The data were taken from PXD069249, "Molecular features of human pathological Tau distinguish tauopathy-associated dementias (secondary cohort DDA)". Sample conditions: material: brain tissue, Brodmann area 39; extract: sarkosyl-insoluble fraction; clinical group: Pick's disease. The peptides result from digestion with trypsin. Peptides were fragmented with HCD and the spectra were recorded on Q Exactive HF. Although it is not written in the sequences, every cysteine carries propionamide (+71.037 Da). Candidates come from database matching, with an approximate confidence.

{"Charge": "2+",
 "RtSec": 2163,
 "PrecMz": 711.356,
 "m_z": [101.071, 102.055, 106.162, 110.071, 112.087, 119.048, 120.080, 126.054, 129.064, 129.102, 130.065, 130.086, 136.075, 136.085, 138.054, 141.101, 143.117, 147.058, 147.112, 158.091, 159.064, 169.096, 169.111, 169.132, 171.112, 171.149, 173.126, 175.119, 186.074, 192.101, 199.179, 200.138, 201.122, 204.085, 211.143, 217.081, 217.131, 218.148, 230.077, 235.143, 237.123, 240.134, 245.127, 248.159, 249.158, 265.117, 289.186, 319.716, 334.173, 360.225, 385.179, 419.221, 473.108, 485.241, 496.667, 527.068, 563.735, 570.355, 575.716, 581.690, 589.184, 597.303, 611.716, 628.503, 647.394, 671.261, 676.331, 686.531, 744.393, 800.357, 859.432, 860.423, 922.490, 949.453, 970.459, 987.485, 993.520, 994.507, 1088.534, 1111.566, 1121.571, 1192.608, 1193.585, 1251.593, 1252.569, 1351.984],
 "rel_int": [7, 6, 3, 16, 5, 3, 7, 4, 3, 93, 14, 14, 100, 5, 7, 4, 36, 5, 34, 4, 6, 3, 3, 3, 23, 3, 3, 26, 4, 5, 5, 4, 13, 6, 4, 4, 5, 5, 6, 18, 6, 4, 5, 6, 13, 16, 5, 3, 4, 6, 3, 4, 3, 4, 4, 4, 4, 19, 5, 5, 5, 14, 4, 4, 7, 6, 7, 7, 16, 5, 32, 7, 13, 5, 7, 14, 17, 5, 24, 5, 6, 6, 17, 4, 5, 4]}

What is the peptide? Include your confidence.
AVYTQDCPLAAAK
Assignment confidence: 99%

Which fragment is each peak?
Q immonium = 101.071, y1-H2O+ = 129.102, y1-NH3+ = 130.086, Y immonium = 136.075, a2+ = 143.117, y1+ = 147.112, b2+ = 171.112, y2-H2O+ = 200.138, y2-NH3+ = 201.122, internal-PL = 211.143, y2+ = 218.148, internal-YT-CO = 237.123, internal-YT = 265.117, y3+ = 289.186, b3+ = 334.173, y4+ = 360.225, y9-H2O++ = 485.241, y6+ = 570.355, y7+ = 744.393, y8+ = 859.432, y9-NH3+ = 970.459, y9+ = 987.485, y10+ = 1088.534, y11+ = 1251.593

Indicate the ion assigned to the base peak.
The peak at m/z 136.075 belongs to Y immonium, i.e. the immonium ion of tyrosine.

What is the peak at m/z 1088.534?
The signal at m/z 1088.534 is annotated y10+: the last 10 residues (TQDCPLAAAK), charge 1+.

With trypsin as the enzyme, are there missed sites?
None present.